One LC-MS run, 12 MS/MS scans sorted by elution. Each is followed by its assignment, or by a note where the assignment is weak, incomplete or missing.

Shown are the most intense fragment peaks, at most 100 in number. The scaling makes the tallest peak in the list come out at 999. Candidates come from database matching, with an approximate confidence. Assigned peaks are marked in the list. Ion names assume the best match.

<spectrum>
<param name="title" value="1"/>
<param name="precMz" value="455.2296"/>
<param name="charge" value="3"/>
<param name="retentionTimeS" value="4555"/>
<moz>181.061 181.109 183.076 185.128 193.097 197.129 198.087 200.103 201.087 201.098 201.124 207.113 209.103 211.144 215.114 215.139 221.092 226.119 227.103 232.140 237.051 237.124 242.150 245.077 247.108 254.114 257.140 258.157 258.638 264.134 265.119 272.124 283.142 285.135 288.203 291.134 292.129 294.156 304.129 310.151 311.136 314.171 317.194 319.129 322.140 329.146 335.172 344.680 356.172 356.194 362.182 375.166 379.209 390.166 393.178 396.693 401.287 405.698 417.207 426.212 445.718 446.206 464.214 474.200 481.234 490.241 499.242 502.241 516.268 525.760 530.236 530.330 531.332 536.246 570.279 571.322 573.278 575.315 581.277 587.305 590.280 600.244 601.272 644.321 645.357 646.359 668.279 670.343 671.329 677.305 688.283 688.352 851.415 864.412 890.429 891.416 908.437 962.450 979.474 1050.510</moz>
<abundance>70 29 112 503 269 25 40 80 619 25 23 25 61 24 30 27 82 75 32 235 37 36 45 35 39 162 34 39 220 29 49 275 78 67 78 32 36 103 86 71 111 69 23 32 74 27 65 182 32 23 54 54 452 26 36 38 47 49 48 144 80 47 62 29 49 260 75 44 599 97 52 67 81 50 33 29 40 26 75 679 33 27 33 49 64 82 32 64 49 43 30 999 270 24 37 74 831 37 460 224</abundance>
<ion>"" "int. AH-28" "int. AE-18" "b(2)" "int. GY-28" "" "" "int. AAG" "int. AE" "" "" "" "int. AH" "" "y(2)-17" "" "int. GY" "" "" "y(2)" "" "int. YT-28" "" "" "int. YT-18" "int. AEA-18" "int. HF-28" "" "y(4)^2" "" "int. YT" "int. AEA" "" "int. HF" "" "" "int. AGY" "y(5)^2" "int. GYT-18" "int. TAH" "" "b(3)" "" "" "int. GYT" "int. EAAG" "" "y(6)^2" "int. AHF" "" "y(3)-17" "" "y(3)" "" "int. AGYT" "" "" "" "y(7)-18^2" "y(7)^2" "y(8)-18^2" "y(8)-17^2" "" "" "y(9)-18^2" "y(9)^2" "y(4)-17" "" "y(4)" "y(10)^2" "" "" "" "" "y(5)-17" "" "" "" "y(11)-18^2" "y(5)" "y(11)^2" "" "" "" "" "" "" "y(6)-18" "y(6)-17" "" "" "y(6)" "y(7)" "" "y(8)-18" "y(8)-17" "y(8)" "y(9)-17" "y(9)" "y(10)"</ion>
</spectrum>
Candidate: LAEAAGYTAHFGR (99%)
Precursor error: -0.8 ppm
Explained intensity: 82%
Organism: Chlorobaculum tepidum
Neutral mass: 1362.667 Da

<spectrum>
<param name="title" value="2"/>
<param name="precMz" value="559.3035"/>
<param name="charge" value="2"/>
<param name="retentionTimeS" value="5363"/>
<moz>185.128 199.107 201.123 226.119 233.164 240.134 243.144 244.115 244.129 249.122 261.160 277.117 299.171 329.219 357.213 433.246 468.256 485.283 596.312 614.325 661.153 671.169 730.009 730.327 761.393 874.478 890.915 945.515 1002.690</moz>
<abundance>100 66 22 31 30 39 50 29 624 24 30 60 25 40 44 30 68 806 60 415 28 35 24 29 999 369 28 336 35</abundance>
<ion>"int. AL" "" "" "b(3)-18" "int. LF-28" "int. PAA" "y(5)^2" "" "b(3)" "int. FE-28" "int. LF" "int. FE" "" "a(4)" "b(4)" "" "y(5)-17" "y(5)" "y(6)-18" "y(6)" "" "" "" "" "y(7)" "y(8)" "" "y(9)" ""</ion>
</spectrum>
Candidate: TAALFEPAAAR (99%)
Precursor error: -0.3 ppm
Explained intensity: 92%
Organism: Chlorobaculum tepidum
Neutral mass: 1116.592 Da

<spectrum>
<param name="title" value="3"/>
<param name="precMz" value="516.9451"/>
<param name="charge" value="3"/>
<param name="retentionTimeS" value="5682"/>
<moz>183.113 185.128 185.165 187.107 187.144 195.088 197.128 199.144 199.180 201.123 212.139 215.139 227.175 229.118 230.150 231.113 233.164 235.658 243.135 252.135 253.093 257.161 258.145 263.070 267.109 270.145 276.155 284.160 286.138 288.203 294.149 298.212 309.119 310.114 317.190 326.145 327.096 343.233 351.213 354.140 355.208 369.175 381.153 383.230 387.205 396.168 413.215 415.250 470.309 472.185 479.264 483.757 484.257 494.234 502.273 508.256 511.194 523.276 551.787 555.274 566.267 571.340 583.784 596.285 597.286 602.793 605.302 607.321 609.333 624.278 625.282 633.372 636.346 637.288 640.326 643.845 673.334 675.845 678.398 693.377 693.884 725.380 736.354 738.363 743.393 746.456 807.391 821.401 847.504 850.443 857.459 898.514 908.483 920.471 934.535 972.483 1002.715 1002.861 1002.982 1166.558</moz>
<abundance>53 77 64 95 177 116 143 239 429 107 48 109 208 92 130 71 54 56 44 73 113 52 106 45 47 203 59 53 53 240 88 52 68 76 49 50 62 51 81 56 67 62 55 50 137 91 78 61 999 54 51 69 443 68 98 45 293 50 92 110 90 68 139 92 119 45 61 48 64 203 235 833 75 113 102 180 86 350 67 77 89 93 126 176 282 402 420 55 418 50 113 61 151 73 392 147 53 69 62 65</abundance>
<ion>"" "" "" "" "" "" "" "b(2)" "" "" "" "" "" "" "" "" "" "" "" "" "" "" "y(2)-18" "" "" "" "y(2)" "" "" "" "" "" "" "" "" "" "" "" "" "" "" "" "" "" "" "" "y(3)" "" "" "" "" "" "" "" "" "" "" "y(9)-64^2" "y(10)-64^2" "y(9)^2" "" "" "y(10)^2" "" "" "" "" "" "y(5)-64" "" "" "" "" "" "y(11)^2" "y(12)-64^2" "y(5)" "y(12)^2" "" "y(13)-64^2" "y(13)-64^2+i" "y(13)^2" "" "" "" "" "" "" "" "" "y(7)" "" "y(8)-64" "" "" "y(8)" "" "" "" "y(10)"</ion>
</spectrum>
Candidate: VVAIGHDALLM(ox)HEK (90%)
Precursor error: +0.3 ppm
Explained intensity: 18%
Organism: Chlorobaculum tepidum
Neutral mass: 1547.813 Da

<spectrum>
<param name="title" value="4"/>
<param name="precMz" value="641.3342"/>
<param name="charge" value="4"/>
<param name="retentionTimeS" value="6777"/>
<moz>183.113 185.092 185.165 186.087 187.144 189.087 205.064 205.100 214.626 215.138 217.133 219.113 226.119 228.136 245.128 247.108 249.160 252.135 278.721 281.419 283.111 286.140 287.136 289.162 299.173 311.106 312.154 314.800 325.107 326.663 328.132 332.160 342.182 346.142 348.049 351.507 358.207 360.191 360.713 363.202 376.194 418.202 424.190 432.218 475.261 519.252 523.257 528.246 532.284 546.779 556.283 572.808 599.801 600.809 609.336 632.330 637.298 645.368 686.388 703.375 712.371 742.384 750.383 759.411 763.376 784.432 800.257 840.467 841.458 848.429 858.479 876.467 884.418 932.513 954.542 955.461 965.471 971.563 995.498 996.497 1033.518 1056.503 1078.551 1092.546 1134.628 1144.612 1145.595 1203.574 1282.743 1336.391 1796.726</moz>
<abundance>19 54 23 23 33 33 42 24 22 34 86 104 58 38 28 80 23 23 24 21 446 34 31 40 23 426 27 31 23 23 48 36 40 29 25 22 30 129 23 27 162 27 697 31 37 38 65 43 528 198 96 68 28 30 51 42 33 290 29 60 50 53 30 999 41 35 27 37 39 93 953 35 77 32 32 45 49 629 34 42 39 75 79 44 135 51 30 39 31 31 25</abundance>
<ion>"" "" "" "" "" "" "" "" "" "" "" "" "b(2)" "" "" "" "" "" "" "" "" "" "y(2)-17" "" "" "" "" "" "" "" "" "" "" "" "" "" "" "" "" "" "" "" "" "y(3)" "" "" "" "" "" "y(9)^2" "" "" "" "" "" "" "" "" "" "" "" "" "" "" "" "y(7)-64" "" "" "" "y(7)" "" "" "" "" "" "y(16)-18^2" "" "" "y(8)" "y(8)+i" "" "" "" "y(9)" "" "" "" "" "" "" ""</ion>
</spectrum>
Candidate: QPLPKAGWEFKSTPFGM(ox)LVQER (60%)
Neutral mass: 2561.308 Da
Probably co-isolated: M(ox)YLVNLGVSGGR [z=2] - 289.162 is y(3), 311.106 is b(2), 376.194 is y(4), 424.190 is b(3), 475.261 is y(5), 523.257 is b(4), 532.284 is y(6), 637.298 is b(5), 645.368 is y(7), 750.383 is b(6), 759.411 is y(8), 858.479 is y(9), 971.563 is y(10), 1134.628 is y(11)

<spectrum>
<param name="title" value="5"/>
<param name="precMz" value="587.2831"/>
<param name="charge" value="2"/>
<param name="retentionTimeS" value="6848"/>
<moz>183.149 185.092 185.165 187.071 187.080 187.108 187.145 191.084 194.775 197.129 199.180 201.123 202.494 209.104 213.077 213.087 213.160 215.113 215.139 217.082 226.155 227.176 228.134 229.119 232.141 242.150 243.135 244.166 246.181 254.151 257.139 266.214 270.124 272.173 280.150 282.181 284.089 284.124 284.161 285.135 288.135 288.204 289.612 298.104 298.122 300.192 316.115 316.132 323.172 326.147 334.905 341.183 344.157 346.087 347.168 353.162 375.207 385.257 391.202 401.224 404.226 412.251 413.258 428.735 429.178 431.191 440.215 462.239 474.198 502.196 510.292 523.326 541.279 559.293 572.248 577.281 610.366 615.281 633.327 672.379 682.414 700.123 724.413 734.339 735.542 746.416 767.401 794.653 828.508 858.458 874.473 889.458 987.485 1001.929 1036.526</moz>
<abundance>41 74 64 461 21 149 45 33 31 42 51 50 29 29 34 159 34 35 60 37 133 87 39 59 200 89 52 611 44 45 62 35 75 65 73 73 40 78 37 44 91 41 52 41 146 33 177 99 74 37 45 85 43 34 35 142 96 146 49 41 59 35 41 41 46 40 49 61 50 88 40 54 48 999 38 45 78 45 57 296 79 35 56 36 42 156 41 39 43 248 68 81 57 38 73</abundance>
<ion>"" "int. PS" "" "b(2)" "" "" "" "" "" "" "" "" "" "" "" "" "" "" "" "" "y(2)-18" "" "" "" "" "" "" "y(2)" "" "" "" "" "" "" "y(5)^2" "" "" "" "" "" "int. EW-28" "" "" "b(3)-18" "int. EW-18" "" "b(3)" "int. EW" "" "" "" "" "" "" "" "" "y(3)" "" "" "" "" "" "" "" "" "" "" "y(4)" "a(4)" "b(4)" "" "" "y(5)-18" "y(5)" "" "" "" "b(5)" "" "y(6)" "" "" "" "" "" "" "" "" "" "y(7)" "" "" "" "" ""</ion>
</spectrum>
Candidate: GEEWLPSMPK (99%)
Precursor error: -1.7 ppm
Explained intensity: 47%
Organism: Chlorobaculum tepidum
Neutral mass: 1172.552 Da

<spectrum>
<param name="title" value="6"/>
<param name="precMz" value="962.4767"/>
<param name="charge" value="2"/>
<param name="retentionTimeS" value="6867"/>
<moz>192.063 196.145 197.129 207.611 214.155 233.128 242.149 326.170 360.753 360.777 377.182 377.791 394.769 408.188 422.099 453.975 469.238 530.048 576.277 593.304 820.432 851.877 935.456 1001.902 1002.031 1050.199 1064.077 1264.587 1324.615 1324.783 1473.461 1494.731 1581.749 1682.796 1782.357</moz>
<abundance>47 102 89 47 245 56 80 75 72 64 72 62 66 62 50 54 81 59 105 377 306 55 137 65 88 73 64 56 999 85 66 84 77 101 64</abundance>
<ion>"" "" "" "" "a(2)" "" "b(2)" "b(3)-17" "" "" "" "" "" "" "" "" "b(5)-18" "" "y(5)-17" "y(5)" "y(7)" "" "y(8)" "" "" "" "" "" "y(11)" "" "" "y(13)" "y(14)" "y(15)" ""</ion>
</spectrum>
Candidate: QITSGLPYEDNIPGTYR (90%)
Precursor error: +0.7 ppm
Explained intensity: 64%
Organism: Chlorobaculum tepidum
Neutral mass: 1922.939 Da

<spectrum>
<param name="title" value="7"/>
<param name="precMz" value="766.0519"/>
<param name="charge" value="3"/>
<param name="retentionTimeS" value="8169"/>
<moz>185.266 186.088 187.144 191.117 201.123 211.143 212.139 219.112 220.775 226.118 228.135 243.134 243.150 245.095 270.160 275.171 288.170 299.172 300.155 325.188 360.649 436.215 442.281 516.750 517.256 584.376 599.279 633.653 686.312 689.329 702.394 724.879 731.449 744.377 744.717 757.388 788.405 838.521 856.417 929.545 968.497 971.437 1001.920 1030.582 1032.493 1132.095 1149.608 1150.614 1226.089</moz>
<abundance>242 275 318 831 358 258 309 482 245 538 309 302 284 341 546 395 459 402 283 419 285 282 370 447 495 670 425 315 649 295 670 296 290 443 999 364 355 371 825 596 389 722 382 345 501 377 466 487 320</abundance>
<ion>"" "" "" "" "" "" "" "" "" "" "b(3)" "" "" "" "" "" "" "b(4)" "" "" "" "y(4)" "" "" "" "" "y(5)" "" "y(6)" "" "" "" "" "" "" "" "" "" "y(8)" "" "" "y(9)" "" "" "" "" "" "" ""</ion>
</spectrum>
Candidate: LGGAIDAVVGAGSGTVDGLSYSSSR (90%)
Precursor error: -0.2 ppm
Explained intensity: 17%
Organism: Chlorobaculum tepidum
Neutral mass: 2295.134 Da

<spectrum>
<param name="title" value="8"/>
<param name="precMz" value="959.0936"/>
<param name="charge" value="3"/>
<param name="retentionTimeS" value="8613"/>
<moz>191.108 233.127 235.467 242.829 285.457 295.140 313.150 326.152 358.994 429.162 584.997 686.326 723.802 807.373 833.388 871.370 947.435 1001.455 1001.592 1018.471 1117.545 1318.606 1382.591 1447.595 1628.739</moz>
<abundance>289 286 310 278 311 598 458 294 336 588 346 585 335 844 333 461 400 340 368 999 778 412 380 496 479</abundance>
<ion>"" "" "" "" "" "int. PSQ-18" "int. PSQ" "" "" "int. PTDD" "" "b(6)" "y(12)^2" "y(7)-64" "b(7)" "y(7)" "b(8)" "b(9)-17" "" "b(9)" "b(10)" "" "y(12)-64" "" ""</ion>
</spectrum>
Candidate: NTVSHFFNAVPSQPTDDFPADM(ox)M(ox)FK (90%)
Precursor error: -1.4 ppm
Explained intensity: 63%
Organism: Chlorobaculum tepidum
Neutral mass: 2874.259 Da

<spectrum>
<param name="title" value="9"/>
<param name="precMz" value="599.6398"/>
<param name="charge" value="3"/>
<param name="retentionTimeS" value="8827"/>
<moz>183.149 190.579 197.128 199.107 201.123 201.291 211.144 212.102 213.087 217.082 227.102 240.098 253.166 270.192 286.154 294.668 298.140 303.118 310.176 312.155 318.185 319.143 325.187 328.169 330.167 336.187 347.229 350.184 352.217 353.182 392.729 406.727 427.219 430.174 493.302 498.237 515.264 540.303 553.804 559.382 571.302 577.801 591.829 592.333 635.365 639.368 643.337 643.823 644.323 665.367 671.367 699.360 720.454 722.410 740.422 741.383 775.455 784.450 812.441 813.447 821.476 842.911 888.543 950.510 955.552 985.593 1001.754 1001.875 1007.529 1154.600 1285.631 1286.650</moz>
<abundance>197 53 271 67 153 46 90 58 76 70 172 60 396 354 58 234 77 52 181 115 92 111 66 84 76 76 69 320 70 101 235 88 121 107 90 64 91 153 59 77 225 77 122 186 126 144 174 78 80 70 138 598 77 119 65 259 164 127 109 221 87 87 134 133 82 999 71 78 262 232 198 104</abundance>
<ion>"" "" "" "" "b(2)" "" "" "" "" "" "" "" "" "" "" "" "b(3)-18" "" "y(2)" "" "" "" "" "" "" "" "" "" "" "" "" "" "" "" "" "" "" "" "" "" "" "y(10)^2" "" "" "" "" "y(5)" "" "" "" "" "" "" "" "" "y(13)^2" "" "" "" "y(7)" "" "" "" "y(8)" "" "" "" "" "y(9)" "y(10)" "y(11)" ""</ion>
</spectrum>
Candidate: ISDPVMFGHAVSVFYK (99%)
Precursor error: +0.5 ppm
Explained intensity: 19%
Organism: Chlorobaculum tepidum
Neutral mass: 1795.898 Da
Probably co-isolated: LRPGM(ox)QIPLSELVTVK [z=3] - 270.192 is b(2), 347.229 is y(3), 559.382 is y(5), 571.302 is b(5), 699.360 is b(6), 775.455 is y(7), 812.441 is b(7), 888.543 is y(8), 985.593 is y(9)

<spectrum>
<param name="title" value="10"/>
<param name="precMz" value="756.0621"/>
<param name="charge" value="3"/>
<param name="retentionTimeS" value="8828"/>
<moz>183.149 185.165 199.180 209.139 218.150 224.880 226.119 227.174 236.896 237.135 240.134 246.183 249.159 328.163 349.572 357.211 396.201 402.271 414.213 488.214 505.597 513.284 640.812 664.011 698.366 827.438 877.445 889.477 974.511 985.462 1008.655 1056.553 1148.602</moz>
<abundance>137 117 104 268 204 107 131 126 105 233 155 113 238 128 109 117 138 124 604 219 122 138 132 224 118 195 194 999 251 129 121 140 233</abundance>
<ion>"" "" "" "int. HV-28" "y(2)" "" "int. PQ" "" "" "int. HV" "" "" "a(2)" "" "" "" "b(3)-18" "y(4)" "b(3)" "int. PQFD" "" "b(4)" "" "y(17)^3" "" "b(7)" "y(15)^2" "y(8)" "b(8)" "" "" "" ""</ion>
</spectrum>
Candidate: YIHVSNLFM(ox)QKPQFDLAAK (90%)
Precursor error: +1.3 ppm
Explained intensity: 64%
Organism: Chlorobaculum tepidum
Neutral mass: 2265.164 Da

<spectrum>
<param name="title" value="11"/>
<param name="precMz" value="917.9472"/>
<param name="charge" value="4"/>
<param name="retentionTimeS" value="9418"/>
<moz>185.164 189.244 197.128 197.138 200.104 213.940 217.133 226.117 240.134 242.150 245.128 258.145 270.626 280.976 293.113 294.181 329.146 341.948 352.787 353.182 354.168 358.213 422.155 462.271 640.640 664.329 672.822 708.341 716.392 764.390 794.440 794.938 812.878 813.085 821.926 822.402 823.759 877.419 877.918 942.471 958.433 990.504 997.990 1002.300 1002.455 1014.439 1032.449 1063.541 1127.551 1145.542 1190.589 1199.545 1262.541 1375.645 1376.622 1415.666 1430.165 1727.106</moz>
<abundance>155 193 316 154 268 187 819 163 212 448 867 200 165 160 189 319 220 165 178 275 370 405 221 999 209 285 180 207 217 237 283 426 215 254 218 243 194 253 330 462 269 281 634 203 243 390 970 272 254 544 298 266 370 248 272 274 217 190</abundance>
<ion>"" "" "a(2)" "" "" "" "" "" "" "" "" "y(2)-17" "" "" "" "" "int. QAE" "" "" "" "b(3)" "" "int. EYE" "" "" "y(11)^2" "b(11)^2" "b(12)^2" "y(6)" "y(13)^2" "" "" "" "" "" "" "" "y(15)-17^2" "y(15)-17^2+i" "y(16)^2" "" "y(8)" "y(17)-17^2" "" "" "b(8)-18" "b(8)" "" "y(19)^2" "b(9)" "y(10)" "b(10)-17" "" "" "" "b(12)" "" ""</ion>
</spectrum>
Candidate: (pyro)-QIEYEEKEIAQAEIQLQDISHAEHHAQELQK (90%)
Precursor error: -4.3 ppm
Explained intensity: 41%
Organism: Chlorobaculum tepidum
Neutral mass: 3667.760 Da

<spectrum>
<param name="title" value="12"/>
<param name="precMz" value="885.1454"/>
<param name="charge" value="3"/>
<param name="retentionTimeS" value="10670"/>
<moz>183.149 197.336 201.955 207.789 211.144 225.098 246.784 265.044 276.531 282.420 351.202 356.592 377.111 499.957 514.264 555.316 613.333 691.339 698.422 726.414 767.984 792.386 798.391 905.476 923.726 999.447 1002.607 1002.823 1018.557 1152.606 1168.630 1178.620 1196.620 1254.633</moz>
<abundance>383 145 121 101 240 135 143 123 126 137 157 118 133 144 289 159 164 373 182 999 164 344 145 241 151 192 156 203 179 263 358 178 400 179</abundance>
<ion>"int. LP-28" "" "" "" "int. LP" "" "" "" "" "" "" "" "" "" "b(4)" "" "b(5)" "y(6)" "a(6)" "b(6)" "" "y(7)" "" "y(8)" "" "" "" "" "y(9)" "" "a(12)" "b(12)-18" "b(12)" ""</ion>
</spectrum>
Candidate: RELDVLPTGGGTPLASALLTGWETAK (90%)
Precursor error: +0.8 ppm
Explained intensity: 58%
Organism: Chlorobaculum tepidum
Neutral mass: 2652.414 Da

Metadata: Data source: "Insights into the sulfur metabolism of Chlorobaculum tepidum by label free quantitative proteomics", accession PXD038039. The material is from Chlorobaculum tepidum TLS. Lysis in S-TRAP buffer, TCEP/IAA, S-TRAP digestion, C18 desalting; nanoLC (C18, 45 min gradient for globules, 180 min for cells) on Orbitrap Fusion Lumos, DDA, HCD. The protease here was trypsin. Fragmentation by HCD.